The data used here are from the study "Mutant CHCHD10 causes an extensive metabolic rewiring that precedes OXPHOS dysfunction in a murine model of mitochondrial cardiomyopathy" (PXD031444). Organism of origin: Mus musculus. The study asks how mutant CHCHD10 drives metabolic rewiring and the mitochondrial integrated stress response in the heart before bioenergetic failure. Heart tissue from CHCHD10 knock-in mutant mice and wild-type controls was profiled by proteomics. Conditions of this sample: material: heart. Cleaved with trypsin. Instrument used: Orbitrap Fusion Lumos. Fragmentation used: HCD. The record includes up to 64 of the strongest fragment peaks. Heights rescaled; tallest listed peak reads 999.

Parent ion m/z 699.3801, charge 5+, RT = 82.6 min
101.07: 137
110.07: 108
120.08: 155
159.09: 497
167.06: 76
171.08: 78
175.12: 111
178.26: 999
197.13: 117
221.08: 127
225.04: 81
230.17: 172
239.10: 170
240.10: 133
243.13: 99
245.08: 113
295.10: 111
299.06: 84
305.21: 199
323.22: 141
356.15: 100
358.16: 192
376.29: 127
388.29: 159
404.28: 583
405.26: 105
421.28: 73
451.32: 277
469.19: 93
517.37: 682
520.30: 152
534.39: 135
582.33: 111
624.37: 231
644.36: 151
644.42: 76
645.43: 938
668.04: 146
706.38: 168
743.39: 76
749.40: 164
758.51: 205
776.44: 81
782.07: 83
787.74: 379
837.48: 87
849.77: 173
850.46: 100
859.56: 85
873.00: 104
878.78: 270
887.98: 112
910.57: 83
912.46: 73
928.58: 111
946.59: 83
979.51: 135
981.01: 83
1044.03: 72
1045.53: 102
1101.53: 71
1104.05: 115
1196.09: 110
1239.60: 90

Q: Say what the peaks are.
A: imm Q = 101.07 | imm W = 159.09 | y1+ = 175.12 | int(DE) = 245.08 | intact tag = 305.21 | a1+ = 376.29 | b1+ = 404.28 | y4++ = 405.26 | b2+ = 517.37 | y6++ = 520.30 | y10+++ = 582.33 | y11+++ = 644.36 | b3+ = 645.43 | y12+++ = 668.04 | y13+++ = 706.38 | y14+++ = 749.40 | b4+ = 758.51 | y15+++ = 787.74 | y9++ = 837.48 | y16+++ = 849.77 | b5+ = 859.56 | y10++ = 873.00 | y17+++ = 878.78 | y18+++ = 912.46 | b6-H2O+ = 928.58 | b6+ = 946.59

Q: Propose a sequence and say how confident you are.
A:
- (tmtpro)-VLQLTSWDEDAWASK(tmtpro)DTEAMK(tmtpro)R	0.99

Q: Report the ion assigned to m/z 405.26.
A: The peak at m/z 405.26 is assigned to y4++, which represents the last 4 residues (AMKR), charge 2+.

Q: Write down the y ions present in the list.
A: y1, y4, y6, y9, y10, y11, y12, y13, y14, y15, y16, y17 and y18.